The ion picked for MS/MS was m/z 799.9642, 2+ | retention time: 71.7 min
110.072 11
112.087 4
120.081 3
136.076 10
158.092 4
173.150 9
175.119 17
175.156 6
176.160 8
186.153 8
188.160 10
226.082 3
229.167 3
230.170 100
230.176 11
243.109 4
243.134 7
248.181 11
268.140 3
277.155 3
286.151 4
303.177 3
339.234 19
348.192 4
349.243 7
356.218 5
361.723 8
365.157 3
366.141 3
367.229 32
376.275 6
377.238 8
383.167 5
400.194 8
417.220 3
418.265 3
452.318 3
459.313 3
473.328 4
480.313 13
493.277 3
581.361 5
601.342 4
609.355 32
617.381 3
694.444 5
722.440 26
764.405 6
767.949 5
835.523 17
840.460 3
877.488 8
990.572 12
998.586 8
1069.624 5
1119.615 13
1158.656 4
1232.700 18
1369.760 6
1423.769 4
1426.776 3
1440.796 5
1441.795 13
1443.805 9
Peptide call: [TMT6plex]-HLEIIYAINQR
Probability: 0.99
Next best: nothing close
Elemental formula: C70[13C]4H120N19[15N]O19
Calculated monoisotopic mass: 1597.9143 Da
Precursor error: -0.3 ppm
Order taken from the database: none
Marked peaks:
tag ion 230.170
b1 367.229
b3 609.355
b4 722.440
a1 339.234
y10 1232.700
y1 175.119
b5 835.523
b2 480.313
y9 1119.615
y8 990.572
H immonium 110.072
Y immonium 136.076
b6 998.586
y3-NH3 400.194
y7 877.488
internal LE 243.134
y6 764.405
internal LEI 356.218
a3 581.361
a4 694.444
b7 1069.624
y1-NH3 158.092
internal NQ 243.109
y2-NH3 286.151
y5 601.342
internal IYA 348.192
R-NH3 immonium 112.087
b5^2+ 418.265
y3 417.220
y2 303.177
a2 452.318
internal IY 277.155

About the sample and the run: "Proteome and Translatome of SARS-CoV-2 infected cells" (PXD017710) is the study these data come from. Taxonomy: Homo sapiens. Methanol/chloroform precipitation, urea lysis, LysC/trypsin digestion, C18 SepPak desalting, TMT labelling, pooling, high-pH reversed-phase fractionation (8 fractions); Q Exactive HF. Recorded for this sample: run type: fraction series; material: cells; fraction: 6. The sample was digested using trypsin. The spectra come from Q Exactive HF, and fragmentation was by HCD.